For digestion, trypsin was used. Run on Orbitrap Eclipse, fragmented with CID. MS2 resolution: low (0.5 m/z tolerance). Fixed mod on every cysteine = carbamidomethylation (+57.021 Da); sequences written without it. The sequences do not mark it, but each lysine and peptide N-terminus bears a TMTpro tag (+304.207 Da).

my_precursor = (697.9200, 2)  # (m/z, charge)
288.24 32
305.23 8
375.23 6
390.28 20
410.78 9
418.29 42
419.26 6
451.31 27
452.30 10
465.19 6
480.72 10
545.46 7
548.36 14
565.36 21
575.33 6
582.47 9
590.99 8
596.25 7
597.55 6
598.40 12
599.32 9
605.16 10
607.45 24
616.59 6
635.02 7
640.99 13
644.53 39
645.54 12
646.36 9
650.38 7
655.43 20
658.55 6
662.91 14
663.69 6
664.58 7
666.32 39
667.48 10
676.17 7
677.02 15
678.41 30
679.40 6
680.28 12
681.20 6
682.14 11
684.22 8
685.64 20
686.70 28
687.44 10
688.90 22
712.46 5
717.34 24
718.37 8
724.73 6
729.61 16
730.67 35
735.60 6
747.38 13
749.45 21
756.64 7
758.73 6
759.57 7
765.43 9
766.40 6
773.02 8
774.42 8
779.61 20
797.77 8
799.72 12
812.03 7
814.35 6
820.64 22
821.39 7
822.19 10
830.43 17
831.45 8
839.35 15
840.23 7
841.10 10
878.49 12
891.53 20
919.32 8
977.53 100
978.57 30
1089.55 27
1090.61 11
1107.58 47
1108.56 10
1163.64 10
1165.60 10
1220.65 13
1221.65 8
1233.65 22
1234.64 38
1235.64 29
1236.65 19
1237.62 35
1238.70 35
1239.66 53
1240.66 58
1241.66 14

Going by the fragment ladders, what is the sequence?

The neutral mass is 1393.825 Da for the 2+ precursor at m/z 697.9200.

The y series goes from the C-terminus, and its starting value is water plus a proton (19.018):
y2 288.24: +269.22 = a gap that may be L/I + R (this step gives no order)
y 575.33: +287.09 = a gap that may be M + R, or T + W (this step gives no order)
y 646.36: +71.03 = A
y 717.34: +70.98 = A
y 830.43: +113.09 = L/I
y 977.53: +147.10 = F
What is left from the last y ion to MH+: 417.30 = L/I with the terminal +304.21

b series, N-terminal end first, starting from the mass of a proton (1.007):
b1 418.29: +417.28 = L/I with the terminal +304.21
b2 565.36: +147.07 = F
b3 678.41: +113.05 = L/I
b4 749.45: +71.04 = A
b5 820.64: +71.19 = A
b6 891.53: +70.89 = A
b8 1107.58: +216.05 = a gap that may be D + T, or E + S (this step gives no order)
b9 1220.65: +113.07 = L/I
End of the b ladder to MH+ - H2O: 156.17 = R

Combined: LFLAAA[216.05 Da]LR. These steps give only the mass of each gap. L stands for leucine or isoleucine, which have the same mass.

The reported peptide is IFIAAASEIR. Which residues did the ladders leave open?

SE weighs 216.075, for the gap of 216.05.
The whole peptide comes to 1393.825 Da, against 1393.825 measured.

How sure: 0.99
Ion assignments:
288.24: y2
390.28: a1
418.29: b1
419.26: b1 isotope
565.36: b2
575.33: y5
646.36: y6
650.38: a3
678.41: b3
679.40: b3 isotope
688.90: parent-H2O++
717.34: y7
718.37: y7 isotope
749.45: b4
820.64: b5
830.43: y8
831.45: y8 isotope
891.53: b6
977.53: y9
1089.55: b8-H2O
1090.61: b8-H2O isotope
1107.58: b8
1108.56: b8 isotope
1220.65: b9
1221.65: b9 isotope